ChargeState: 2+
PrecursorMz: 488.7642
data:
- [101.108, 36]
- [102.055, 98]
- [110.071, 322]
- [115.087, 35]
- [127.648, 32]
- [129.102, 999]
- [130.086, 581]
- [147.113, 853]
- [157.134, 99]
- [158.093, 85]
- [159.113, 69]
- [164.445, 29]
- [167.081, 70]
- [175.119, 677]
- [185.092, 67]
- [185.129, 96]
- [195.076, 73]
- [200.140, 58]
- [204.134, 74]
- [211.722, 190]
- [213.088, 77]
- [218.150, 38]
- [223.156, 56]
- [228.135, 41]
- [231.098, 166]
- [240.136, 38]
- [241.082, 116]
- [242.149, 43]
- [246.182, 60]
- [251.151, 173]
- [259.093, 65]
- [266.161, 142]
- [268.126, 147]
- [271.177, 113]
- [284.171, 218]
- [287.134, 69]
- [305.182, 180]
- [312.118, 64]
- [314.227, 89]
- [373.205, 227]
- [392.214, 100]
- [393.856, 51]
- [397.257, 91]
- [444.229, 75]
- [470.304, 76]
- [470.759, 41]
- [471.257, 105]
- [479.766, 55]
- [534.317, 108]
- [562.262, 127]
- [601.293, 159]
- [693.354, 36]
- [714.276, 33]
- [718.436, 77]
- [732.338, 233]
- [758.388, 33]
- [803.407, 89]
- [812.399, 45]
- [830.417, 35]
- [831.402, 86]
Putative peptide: EEALHLHK [high]
Modifications: none | Calculated monoisotopic mass: 975.5138 Da | Error: +0.1 ppm | Bond coverage: 5 of 7 | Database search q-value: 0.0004 | Species: Bacillus subtilis | Residues whose order the peaks leave open: A3-L4
Peak identities: y(1) +K at 147.113, y(2) +H at 284.171, y(3) +L at 397.257, y(4) +H at 534.317, y(6) +AL at 718.436, b(2) +EE at 259.093, b(6) at 693.354, b(7) +H at 830.417, y(1)-H2O at 129.102, y(1)-NH3 at 130.086, y(2)-H2O at 266.161, b(2)-H2O at 241.082, b(3)-H2O at 312.118, b(5)-H2O at 562.262, b(7)-H2O at 812.399, a(1) at 102.055, a(2) at 231.098, imm. K at 101.108, imm. H at 110.071

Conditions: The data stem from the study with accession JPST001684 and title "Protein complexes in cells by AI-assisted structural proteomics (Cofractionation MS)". Source organism: Bacillus subtilis subsp. subtilis str. 168. The sample: strain: 168. The protease used was trypsin. For these measurements the instrument was Q Exactive.